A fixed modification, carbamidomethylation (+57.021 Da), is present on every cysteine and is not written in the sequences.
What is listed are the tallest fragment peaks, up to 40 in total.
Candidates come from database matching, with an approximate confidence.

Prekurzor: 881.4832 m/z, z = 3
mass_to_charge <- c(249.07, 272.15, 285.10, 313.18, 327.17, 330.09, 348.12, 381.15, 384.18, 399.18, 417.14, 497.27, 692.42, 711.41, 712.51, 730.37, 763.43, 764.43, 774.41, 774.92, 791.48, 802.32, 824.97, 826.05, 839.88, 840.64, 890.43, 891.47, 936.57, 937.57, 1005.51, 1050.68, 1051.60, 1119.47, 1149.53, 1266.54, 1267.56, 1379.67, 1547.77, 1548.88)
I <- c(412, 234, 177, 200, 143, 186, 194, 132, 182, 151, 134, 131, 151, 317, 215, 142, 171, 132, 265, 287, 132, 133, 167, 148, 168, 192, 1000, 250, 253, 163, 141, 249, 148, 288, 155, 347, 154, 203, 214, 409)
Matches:
- M[Oxidation]TVSESETLTPTSLVNPKPLVAAIK (prob. 0.90)
Modifications: oxidation on M1
Precursor error: +1.1 ppm
Cleavages seen: 7 of 24
Fragment assignments: 711.41: y7, 936.57: y9, 1050.68: y10, 774.92: y15++, 824.97: y16++, 249.07: b2, 348.12: b3, 313.18: y3-H2O, 384.18: y4-H2O, 330.09: b3-H2O, 417.14: b4-H2O, 937.57: y9 isotope, 1051.60: y10 isotope

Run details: organism=Trichodesmium erythraeum IMS101. The enzyme used for digestion was trypsin. Measurements were performed with Orbitrap Fusion as the instrument. Fragment tolerance: 0.5 m/z.